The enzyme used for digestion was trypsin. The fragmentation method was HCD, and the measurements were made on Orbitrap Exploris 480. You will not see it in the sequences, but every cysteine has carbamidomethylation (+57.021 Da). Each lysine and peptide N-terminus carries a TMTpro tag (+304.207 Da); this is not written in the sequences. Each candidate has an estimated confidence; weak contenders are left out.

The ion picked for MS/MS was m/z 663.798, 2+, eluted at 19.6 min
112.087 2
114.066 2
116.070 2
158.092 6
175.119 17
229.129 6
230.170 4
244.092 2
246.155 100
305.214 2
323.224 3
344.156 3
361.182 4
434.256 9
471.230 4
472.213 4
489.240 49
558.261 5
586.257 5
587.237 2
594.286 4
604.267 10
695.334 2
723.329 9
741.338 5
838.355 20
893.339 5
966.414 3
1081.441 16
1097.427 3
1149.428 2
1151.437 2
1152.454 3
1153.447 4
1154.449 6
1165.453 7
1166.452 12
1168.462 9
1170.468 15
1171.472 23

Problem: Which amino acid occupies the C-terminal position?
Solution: Arginine [R].

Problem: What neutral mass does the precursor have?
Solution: With 1.00728 as the proton mass, (m/z − 1.00728) × 2 = 1325.581 Da.

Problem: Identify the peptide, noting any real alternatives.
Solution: ECEN(+0.98)QDAR
Conf.: 0.99

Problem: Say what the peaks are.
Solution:
imm. R-NH3	112.087
y1-NH3+	158.092
y1+	175.119
y2-NH3+	229.129
int N(+0.98)Q	244.092
y2+	246.155
tag ion	305.214
y3-NH3+	344.156
y3+	361.182
b1+	434.256
y4-H2O+	471.230
y4-NH3+	472.213
y4+	489.240
y5-H2O+	586.257
y5-NH3+	587.237
b2+	594.286
y5+	604.267
a3+	695.334
b3+	723.329
b4+	838.355
y7+	893.339
b5+	966.414
b6+	1081.441

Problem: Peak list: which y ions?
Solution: y1, y2, y3, y4, y5 and y7.

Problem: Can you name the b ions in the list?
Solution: b1, b2, b3, b4, b5 and b6.

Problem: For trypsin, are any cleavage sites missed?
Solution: No.

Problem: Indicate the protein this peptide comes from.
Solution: Versican core protein (VCAN, P13611), residues 269 to 276.